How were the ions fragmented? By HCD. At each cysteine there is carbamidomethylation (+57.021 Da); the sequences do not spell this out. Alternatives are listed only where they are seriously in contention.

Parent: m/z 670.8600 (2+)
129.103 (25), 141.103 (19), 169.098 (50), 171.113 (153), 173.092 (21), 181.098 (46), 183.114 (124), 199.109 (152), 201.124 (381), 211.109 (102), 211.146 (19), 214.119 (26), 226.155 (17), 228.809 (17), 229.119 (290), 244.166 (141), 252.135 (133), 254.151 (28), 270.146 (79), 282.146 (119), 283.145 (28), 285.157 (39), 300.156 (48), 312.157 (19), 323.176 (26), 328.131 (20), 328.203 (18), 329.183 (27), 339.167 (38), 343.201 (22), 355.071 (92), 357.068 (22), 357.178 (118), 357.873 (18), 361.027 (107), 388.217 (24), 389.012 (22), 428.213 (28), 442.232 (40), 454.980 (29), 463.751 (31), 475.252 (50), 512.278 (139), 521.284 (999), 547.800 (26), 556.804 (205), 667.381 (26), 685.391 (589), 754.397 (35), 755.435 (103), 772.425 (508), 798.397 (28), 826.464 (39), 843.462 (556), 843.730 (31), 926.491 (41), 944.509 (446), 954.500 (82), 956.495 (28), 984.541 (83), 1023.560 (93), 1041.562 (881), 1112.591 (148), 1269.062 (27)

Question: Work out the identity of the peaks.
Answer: y2 +PK at 244.166; y4 +GS at 388.217; y5 +S at 475.252; y7 +PL at 685.391; y7++ at 343.201; y8 +S at 772.425; y9 +A at 843.462; y10 +T at 944.509; y11 +P at 1041.562; y11++ at 521.284; y12 +A at 1112.591; y12++ at 556.804; b2 +EV at 229.119; b3 +A at 300.156; y1-H2O at 129.103; y2-H2O at 226.155; y7-H2O at 667.381; y10-H2O at 926.491; y10-H2O++ at 463.751; y11-H2O at 1023.560; y11-H2O++ at 512.278; y12-H2O++ at 547.800; b2-H2O at 211.109; b3-H2O at 282.146; a2 at 201.124; int AP-CO at 141.103; int AP at 169.098; int VA at 171.113; int TA at 173.092; int PT-H2O at 181.098; int PT at 199.109; int PL at 211.146; int APT-H2O at 252.135; int APT at 270.146; int PTAS at 357.178; int PLSGS at 442.232

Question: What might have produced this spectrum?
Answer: EVAPTASPLSGSPK (confidence 99%)

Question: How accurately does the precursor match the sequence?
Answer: Calculated m/z 670.8564 implies an error of +5.3 ppm.